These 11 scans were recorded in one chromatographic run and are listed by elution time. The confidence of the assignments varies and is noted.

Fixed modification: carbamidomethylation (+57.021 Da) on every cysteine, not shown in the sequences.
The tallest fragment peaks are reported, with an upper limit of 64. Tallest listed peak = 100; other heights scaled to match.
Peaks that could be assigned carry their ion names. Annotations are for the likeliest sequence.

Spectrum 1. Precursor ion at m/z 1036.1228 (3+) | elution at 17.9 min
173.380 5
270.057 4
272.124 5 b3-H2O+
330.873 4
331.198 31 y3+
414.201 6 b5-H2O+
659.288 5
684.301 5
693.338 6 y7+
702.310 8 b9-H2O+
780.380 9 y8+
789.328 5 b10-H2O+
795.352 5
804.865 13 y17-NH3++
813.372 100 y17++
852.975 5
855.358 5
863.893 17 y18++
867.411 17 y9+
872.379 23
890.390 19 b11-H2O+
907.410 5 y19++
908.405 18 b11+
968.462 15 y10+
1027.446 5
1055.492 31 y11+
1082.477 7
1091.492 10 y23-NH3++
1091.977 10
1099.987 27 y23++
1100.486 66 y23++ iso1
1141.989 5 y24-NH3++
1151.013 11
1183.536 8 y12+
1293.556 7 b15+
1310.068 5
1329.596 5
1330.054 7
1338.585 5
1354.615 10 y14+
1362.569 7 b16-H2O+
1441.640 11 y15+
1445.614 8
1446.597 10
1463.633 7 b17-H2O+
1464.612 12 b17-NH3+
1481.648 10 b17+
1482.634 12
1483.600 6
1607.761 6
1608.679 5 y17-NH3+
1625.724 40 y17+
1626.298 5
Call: TSTAAGGSSSTPSNSSTPSSGNQSTSSSSSTPSK
Reliability: very likely
Alternative assignments: n/a
Elemental formula: C118H196N38O60
Mass error: +0.4 ppm
Neutral mass: 3105.347 Da

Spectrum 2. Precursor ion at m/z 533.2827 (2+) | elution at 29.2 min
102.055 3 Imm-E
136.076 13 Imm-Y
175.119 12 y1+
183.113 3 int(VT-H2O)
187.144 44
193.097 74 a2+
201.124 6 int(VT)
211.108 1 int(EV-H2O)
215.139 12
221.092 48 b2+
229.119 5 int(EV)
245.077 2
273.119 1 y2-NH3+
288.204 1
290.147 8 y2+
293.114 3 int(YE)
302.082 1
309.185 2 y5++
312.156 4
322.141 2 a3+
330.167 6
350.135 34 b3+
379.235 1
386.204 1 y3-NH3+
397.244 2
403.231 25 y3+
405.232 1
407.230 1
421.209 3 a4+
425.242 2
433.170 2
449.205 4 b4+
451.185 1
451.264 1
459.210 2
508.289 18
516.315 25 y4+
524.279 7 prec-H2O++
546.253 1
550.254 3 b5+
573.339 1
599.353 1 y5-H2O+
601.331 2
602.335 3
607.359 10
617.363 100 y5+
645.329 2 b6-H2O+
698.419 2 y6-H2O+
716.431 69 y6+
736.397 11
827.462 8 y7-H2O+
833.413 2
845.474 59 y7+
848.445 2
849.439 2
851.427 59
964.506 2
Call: GYEVTIIDR
Reliability: near certain
Alternative assignments: n/a
Elemental formula: C47H76N12O16
Mass error: +0.6 ppm
Neutral mass: 1064.551 Da
Further peaks fit a co-eluting peptide: TLDEVGYLR, charge 2, m/z 533.28; its peaks: b2+ 215.139, y2+ 288.204, b3+ 330.167, y3+ 451.264, b4+ 459.210, y4+ 508.289, y5+ 607.359, y6+ 736.397, y7+ 851.427, y8+ 964.506

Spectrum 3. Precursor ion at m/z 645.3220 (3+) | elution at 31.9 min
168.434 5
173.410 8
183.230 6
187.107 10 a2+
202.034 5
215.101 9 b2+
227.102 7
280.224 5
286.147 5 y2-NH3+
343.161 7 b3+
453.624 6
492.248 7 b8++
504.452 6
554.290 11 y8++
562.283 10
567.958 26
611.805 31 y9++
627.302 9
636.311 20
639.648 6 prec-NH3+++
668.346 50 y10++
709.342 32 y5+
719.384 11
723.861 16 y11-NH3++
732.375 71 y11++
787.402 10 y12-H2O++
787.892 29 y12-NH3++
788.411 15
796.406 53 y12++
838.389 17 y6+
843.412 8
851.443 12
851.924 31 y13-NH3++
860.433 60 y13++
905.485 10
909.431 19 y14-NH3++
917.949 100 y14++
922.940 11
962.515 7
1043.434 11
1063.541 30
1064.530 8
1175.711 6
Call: VDQQQLDRLEGWYQR
Reliability: near certain
Alternative assignments: n/a
Elemental formula: C84H128N26O27
Mass error: -0.0 ppm
Neutral mass: 1932.944 Da

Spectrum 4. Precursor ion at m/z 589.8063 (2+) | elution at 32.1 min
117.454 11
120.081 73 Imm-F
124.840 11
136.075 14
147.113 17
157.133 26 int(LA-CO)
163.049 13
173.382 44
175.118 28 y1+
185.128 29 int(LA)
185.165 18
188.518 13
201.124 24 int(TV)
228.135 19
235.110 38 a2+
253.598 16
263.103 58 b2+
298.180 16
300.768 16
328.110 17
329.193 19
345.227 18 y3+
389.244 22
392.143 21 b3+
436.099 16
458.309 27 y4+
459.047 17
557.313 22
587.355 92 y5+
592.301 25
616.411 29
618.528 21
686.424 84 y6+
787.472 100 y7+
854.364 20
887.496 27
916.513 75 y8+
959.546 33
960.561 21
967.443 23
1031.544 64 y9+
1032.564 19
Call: FDETVELAVR
Reliability: near certain
Alternative assignments: n/a
Elemental formula: C52H83N13O18
Mass error: +0.1 ppm
Neutral mass: 1177.598 Da

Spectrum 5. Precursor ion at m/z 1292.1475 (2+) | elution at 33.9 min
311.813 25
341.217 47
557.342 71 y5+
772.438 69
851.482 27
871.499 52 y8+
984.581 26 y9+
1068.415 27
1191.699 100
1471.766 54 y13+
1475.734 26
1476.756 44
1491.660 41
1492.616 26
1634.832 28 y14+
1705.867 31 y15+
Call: LTNLGYSEAYCQQALVSQPTLAR
Reliability: very likely
Alternative assignments: n/a
Elemental formula: C112H179N31O37S
Mass error: +0.2 ppm
Neutral mass: 2582.280 Da

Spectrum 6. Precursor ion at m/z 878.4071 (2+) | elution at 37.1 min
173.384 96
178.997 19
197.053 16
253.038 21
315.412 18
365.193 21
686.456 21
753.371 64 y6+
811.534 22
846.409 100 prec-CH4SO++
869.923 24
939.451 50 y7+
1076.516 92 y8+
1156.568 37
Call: GTFNM[Oxidation]IHWAASYWR
Reliability: toss-up
Alternative assignments: n/a
Neutral mass: 1754.800 Da

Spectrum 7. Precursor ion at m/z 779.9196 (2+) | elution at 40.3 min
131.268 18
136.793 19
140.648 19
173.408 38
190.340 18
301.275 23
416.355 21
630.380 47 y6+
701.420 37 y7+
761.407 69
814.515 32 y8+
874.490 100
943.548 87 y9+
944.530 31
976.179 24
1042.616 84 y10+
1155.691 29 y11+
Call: DNSSLVELAGIEIAK
Reliability: very likely
Alternative assignments: n/a
Elemental formula: C67H115N17O25
Mass error: -0.2 ppm
Neutral mass: 1557.825 Da

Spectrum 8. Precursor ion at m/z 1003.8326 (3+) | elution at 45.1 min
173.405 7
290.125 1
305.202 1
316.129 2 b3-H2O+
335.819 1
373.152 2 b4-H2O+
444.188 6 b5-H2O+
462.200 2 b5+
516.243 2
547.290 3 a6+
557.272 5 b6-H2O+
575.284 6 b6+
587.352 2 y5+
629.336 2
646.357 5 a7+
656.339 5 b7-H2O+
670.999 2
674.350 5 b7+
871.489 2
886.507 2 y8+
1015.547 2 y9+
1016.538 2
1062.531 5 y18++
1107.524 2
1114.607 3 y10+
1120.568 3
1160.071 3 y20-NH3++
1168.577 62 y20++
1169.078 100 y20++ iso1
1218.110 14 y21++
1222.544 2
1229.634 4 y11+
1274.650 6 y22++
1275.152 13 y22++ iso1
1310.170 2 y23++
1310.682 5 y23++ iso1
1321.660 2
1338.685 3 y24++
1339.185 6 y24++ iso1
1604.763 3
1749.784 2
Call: EGFGALVPDTYRVPYDDVEAVEAEIVR
Reliability: very likely
Alternative assignments: n/a
Elemental formula: C135H205N33O45
Mass error: -0.3 ppm
Neutral mass: 3008.476 Da

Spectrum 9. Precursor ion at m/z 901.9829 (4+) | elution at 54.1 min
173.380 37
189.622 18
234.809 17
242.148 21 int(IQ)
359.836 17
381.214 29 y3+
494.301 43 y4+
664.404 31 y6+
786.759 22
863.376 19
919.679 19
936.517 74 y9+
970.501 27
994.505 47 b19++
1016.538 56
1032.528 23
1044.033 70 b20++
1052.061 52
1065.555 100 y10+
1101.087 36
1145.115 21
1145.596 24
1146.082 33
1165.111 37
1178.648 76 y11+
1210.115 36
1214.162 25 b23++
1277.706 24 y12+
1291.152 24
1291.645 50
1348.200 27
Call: VDDGTALM[Oxidation]LLSVSRPVSTEVIQVLESNAGIIYAK
Reliability: very likely
Alternative assignments: n/a
Elemental formula: C158H266N40O53S
Mass error: -1.2 ppm
Neutral mass: 3603.902 Da

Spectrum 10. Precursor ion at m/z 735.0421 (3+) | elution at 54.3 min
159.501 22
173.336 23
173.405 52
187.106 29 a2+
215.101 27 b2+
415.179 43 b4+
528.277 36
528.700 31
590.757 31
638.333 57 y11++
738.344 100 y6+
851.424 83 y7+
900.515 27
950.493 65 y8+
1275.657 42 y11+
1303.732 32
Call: DVEALISEAPEVVIDFTEAR
Reliability: very likely
Alternative assignments: n/a
Elemental formula: C97H155N23O35
Mass error: -0.5 ppm
Neutral mass: 2202.104 Da

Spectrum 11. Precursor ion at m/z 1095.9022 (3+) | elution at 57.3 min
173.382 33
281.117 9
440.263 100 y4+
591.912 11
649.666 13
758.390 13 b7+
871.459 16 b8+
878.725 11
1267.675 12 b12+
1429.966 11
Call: VVIEEGMLGPELSVFALCNGEDFLLLPPAR
Reliability: toss-up
Alternative assignments: n/a
Neutral mass: 3284.685 Da

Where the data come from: This sample is of Ferrimicrobium acidiphilum DSM 19497 origin. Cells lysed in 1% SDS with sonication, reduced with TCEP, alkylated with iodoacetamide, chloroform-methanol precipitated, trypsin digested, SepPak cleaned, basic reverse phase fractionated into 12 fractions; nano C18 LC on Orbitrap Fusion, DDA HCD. Conditions of this sample: strain: DSM 19497; material: cells. Enzyme used for proteolysis: trypsin. MS instrument: Orbitrap Fusion | fragmentation: HCD.